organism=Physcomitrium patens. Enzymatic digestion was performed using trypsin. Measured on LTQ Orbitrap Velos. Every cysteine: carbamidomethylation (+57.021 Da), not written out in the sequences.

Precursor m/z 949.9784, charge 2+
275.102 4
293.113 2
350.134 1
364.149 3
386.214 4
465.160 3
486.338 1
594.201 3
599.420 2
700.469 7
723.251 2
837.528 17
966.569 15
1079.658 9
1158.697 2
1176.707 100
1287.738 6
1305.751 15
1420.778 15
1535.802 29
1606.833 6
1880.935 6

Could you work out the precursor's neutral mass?
The calculation (m/z − 1.00728) × 2 returns 1897.942 Da.

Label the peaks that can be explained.
- 486.338: y(4)
- 599.420: y(5)
- 700.469: y(6)
- 837.528: y(7)
- 966.569: y(8)
- 1079.658: y(9)
- 1176.707: y(10)
- 1305.751: y(11)
- 1420.778: y(12)
- 1535.802: y(13)
- 1606.833: y(14)
- 293.113: b(2)
- 364.149: b(3)
- 594.201: b(5)
- 723.251: b(6)
- 1158.697: y(10)-H2O
- 1287.738: y(11)-H2O
- 275.102: b(2)-H2O
- 350.134: internal YAD
- 465.160: internal YADD

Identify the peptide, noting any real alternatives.
(ac)-SYADDEPLEHTLLVVR (99%)

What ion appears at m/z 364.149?
Ion: b(3). m/z: 364.149. Corresponds to the first 3 residues (SYA), charge 1+.

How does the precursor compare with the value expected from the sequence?
Taking 949.9784 as the calculated m/z, the error equals 0.0 ppm.